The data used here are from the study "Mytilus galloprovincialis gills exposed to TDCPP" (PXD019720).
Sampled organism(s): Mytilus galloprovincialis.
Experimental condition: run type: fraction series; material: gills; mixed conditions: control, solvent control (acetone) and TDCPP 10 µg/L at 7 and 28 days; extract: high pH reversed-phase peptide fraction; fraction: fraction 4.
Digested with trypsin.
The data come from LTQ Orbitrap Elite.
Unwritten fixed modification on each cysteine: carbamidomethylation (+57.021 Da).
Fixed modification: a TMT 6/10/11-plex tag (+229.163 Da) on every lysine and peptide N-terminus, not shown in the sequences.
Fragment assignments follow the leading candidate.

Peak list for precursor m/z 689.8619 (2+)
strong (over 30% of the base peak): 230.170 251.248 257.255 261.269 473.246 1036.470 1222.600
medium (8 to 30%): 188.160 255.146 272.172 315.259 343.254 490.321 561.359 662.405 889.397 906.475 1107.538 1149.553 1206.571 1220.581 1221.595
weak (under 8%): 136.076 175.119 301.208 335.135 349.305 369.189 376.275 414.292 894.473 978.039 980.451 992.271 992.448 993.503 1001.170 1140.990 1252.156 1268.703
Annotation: 175.12 -> y1+, 272.17 -> y2+, 473.25 -> y4+, 889.40 -> y8+, 1036.47 -> y9+, 343.25 -> b1+, 490.32 -> b2+, 561.36 -> b3+, 662.41 -> b4+, 906.48 -> b6+, 993.50 -> b7+, 1107.54 -> b8+, 255.15 -> y2-NH3+, 369.19 -> y3-NH3+, 315.26 -> a1+, 230.17 -> whole tag
Putative peptide: IFATEDSNPR
Posterior probability: 0.99
Alternative assignments: nothing close
Modifications: only the fixed ones
Calculated monoisotopic mass: 1377.7091 Da
Precursor error: +0.1 ppm
Intensity explained: 41%
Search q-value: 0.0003
Source protein: Uncharacterized protein (MGAL_10B071818, A0A8B6D982)
Order taken from the database: E5-D6